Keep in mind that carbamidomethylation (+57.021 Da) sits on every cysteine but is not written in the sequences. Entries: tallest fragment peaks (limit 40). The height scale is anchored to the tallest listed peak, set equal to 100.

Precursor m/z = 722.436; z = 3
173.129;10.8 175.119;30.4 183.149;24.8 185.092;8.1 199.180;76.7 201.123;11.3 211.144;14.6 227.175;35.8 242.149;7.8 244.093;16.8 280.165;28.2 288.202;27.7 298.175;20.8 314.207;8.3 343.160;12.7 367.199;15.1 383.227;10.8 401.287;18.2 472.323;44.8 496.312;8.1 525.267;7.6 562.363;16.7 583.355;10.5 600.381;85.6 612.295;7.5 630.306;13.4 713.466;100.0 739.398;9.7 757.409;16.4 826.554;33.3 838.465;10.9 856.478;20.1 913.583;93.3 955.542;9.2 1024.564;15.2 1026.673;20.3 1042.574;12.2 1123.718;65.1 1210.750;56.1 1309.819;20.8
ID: LISSIDQVVSPLSILQALLR, probability 0.99
Cleavages seen: 15 of 19
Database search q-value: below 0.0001
Neutral mass: 2164.286 Da
Identified fragments: 175.119 -> y1; 288.202 -> y2; 401.287 -> y3; 472.323 -> y4; 600.381 -> y5; 713.466 -> y6; 826.554 -> y7; 913.583 -> y8; 1026.673 -> y9; 1123.718 -> y10; 562.363 -> y10^2; 1210.750 -> y11; 1309.819 -> y12; 227.175 -> b2; 314.207 -> b3; 757.409 -> b7; 856.478 -> b8; 955.542 -> b9; 1042.574 -> b10; 583.355 -> y5-NH3; 383.227 -> b4-H2O; 496.312 -> b5-H2O; 739.398 -> b7-H2O; 838.465 -> b8-H2O; 1024.564 -> b10-H2O; 199.180 -> a2; 173.129 -> internal IS-CO; 183.149 -> internal PL-CO; 185.092 -> internal SP; 201.123 -> internal IS; 211.144 -> internal PL; 242.149 -> internal LQ; 244.093 -> internal DQ; 280.165 -> internal SPL-H2O; 298.175 -> internal SPL; 343.160 -> internal DQV

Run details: Source organism: Giardia duodenalis assemblage B. The sample: strain: WBC6; material: trophozoites; genotype: wild type (untransfected); medium: modified TYI-S-33. Protease used: trypsin. Fragmentation was carried out by HCD, with Q Exactive HF as the instrument.